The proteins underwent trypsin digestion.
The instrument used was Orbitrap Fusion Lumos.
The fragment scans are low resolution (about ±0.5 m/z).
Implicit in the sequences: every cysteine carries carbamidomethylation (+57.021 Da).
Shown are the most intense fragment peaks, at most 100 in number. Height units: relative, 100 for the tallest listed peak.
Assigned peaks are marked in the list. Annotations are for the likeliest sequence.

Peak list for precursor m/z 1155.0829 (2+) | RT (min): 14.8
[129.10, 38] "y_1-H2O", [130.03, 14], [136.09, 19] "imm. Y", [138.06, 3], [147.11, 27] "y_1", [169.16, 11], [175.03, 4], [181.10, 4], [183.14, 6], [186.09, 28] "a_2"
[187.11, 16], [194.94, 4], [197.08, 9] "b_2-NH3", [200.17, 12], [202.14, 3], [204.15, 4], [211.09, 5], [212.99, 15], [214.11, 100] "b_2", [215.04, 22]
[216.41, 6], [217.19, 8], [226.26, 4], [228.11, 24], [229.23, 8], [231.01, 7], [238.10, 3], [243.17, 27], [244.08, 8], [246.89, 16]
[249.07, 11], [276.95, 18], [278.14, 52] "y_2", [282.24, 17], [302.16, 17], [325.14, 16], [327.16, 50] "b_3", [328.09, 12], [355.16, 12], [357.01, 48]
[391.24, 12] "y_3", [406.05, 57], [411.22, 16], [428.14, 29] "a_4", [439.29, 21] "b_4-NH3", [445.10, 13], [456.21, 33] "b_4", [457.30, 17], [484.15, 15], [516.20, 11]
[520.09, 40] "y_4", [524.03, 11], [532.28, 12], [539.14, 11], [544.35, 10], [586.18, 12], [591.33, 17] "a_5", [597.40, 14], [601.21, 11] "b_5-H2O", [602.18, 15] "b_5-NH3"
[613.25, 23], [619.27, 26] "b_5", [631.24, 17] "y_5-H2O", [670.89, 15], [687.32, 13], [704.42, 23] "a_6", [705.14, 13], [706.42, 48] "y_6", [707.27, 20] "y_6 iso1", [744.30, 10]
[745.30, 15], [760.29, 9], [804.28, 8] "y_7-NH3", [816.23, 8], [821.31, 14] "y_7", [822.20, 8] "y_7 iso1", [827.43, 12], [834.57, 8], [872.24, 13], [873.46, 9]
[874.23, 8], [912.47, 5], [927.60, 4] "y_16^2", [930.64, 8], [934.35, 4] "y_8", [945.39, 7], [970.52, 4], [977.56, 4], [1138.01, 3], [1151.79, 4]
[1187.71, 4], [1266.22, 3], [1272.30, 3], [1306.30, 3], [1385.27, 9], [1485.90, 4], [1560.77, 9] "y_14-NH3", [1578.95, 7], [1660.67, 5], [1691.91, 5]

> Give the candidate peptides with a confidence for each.
  VNLEYLEGKLESLDGEELMK, very strong